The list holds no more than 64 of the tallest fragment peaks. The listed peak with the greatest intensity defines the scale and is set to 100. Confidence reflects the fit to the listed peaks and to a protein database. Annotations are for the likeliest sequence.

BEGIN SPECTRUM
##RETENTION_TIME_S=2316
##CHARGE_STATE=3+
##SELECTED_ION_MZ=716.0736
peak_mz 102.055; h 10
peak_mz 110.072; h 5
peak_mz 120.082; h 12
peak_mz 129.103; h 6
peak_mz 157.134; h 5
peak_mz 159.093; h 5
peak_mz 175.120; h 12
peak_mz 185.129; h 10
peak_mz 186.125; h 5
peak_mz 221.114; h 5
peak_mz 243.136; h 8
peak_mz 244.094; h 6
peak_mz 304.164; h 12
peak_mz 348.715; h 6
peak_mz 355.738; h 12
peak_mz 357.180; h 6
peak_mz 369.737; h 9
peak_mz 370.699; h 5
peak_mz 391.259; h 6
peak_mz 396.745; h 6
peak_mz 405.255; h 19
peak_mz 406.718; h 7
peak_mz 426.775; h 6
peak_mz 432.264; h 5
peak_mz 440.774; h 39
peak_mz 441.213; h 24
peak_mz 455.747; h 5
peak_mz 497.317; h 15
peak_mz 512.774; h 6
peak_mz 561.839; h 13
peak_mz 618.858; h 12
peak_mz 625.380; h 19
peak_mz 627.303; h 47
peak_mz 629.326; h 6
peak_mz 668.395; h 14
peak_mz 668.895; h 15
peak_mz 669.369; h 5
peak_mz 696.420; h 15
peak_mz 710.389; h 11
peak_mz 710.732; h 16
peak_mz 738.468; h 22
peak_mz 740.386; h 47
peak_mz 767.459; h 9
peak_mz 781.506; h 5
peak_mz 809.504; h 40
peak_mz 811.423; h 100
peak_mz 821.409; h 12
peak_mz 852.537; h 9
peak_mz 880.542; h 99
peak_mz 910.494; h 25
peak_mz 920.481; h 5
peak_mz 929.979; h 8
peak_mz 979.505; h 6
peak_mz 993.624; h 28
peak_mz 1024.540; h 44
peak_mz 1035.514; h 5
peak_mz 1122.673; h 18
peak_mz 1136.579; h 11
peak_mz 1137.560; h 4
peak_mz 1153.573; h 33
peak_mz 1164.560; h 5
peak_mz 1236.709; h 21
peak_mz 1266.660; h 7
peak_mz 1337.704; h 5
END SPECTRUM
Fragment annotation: 102.055 [Imm-E], 110.072 [Imm-H], 157.134 [int(AL-CO)], 159.093 [Imm-W], 175.120 [y1], 185.129 [int(AL)], 221.114 [y3(2+)], 243.136 [int(LE)], 244.094 [int(EN)], 304.164 [y2], 357.180 [int(LEN)], 369.737 [b7(2+)], 370.699 [y5(2+)], 396.745 [b8-NH3(2+)], 405.255 [b8(2+)], 432.264 [b9-NH3(2+)], 440.774 [b9(2+)], 455.747 [y7(2+)], 497.317 [b10(2+)], 512.774 [y8(2+)], 561.839 [b11(2+)], 618.858 [b12(2+)], 625.380 [b6], 627.303 [y4], 668.395 [b13(2+)], 668.895 [b13(2+)+i], 710.389 [precursor-NH3(3+)], 738.468 [b7], 740.386 [y5], 781.506 [a8], 809.504 [b8], 811.423 [y6], 880.542 [b9], 910.494 [y7], 993.624 [b10], 1024.540 [y8], 1122.673 [b11], 1153.573 [y9], 1236.709 [b12], 1266.660 [y10], 1337.704 [y11]
Possible identities: {"ILRGNALAALENVALWHER": "high"}
Monoisotopic mass: 2145.1807 Da; Error: +8.5 ppm; From protein: Adenylosuccinate lyase (SAMN02745219_02436, A0A1M6IVM6); Measured neutral mass: 2145.199 Da

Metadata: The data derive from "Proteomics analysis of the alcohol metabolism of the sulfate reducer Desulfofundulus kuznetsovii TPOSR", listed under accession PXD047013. The sample was prepared from Desulfofundulus sp. TPOSR. Conditions of this sample: strain: TPOSR (DSM 110707); genome: GCF_011393055.1; material: cells; treatment: lactate (20 mM) as electron donor; time: mid-exponential phase. The enzyme used for digestion was trypsin. Acquired on Orbitrap Exploris 480 with HCD.